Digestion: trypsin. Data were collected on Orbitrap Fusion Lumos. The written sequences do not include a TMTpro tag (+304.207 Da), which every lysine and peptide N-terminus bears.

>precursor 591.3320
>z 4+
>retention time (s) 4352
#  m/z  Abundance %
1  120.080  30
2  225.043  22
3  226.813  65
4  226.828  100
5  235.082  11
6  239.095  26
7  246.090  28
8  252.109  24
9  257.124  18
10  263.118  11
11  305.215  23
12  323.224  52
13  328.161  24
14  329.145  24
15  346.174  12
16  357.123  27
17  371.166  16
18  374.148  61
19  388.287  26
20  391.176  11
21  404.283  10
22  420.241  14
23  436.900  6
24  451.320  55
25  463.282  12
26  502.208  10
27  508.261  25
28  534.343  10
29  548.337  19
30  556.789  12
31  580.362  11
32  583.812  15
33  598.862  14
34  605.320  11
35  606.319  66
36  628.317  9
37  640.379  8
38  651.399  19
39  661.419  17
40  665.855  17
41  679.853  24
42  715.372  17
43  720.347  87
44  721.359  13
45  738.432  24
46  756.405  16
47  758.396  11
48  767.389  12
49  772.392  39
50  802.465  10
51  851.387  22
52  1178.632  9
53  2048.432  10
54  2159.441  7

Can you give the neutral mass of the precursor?
Neutral mass = 4 × (m/z − 1.00728) = 2361.299 Da.

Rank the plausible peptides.
  DANDMLDKLSAEK [99%]

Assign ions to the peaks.
mz,ion
305.215,whole tag
420.241,b1
451.320,y1
463.282,a2
580.362,y2
605.320,b3
651.399,y3
661.419,internal LDK
720.347,b4
738.432,y4
756.405,b8^2
851.387,b5